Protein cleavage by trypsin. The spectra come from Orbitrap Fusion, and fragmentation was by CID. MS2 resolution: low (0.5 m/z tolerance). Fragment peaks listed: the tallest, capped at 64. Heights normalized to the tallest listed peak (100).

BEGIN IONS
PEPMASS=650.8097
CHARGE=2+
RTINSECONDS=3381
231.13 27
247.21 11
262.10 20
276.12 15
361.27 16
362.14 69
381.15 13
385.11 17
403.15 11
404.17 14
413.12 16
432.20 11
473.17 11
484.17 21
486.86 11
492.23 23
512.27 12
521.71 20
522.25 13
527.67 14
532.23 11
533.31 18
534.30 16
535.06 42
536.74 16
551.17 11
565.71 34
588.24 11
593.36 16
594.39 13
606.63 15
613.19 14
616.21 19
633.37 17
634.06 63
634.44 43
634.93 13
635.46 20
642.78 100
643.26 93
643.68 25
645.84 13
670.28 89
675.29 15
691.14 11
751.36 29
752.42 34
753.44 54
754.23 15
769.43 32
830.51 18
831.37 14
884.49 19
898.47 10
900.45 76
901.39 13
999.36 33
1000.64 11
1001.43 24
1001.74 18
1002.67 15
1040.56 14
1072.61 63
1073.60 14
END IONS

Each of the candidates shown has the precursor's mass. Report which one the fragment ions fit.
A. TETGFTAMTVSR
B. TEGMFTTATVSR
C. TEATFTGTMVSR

C - TEATFTGTMVSR. Matched b and y ions by option: 4 for A, 5 for B and 9 for C.

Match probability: 0.99
Explained peaks:
231.13 → b2
262.10 → y2
361.27 → y3
385.11 → b4-H2O
403.15 → b4
492.23 → y4
522.25 → a5
532.23 → b5-H2O
593.36 → y5
642.78 → p-NH3(2+)
751.36 → y7
898.47 → y8
999.36 → y9